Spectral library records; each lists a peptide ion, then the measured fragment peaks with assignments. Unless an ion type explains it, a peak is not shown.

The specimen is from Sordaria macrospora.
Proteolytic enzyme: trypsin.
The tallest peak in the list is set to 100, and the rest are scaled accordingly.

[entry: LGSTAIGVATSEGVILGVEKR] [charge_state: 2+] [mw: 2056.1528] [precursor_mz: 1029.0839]
m/e;Int.;Ion
175.119;13;y1
303.215;12;y2
317.145;10;int. GSTA
402.235;8;a5
412.220;23;b5-H2O
430.230;24;b5
432.256;10;y3
543.313;9;b6
588.348;22;y5
644.360;14;y12 2+
701.427;14;y6
814.521;15;y7
970.603;29;y9
1020.569;12;prec-NH3 2+
1099.648;7;y10
1186.686;35;y11
1287.719;31;y12
1358.766;100;y13
1457.827;6;y14
1497.832;11;y15-NH3
1514.867;50;y15
1627.941;15;y16
1628.944;28;y16 M+1
END
Conf.: 99%

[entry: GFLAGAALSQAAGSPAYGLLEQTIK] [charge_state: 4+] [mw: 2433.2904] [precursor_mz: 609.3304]
m/e;Int.;Ion
177.102;92;a2
185.128;9;int. LA
200.103;24;int. QA
205.097;88;b2
216.097;15;int. SQ
221.093;6;int. YG
260.194;6;y2
271.140;7;int. QAA
313.150;9;int. AGSP
313.189;6;int. LAGA
318.180;64;b3
361.245;7;y3
489.294;34;y4
502.262;8;int. PAYGL
517.278;11;b6
588.308;13;b7
600.334;10;y5-H2O
616.843;8;y11 2+
618.350;81;y5
731.430;95;y6
844.510;20;y7
901.533;100;y8
1064.606;50;y9
1135.623;10;y10
1232.671;25;y11
END
Conf.: 99%